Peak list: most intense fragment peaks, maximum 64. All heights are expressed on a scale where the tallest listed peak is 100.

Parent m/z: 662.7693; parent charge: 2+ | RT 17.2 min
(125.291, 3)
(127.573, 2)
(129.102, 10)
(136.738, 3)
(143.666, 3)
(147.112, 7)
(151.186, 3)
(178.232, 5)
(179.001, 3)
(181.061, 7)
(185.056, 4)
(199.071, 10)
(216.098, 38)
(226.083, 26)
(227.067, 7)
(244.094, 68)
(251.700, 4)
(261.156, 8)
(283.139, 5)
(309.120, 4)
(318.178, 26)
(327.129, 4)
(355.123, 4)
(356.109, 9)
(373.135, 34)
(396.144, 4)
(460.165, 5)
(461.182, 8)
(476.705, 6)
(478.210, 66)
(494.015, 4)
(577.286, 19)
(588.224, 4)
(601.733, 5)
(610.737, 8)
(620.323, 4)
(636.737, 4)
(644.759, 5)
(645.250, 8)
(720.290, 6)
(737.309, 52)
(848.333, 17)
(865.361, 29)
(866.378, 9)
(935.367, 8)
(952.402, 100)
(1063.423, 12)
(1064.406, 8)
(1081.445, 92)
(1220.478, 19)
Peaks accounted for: 147.112 is y1 +K, 261.156 is y2 +N, 318.178 is y3 +G, 478.210 is y4 +C(+57.02), 577.286 is y5 +V, 737.309 is y6 +C(+57.02), 865.361 is y7 +Q, 952.402 is y8 +S, 476.705 is y8^2, 1081.445 is y9 +E, 244.094 is b2 +NE, 373.135 is b3 +E, 460.165 is b4 +S, 588.224 is b5 +Q, 129.102 is y1-H2O, 461.182 is y4-NH3, 720.290 is y6-NH3, 848.333 is y7-NH3, 935.367 is y8-NH3, 1063.423 is y9-H2O, 1064.406 is y9-NH3, 226.083 is b2-H2O, 227.067 is b2-NH3, 355.123 is b3-H2O, 356.109 is b3-NH3, 216.098 is a2
What it could be: {"NEESQC(+57.02)VC(+57.02)GNK": "99%"}
Modifications: carbamidomethylation on C6 and carbamidomethylation on C8
Monoisotopic mass: 1323.5183 Da
Error: +4.3 ppm
Intensity explained: 84%
Order not shown by the fragments: N1-E2

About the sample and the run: Proteins were subjected to digestion with trypsin. Mass spectrometer Orbitrap Fusion Lumos, fragmentation HCD.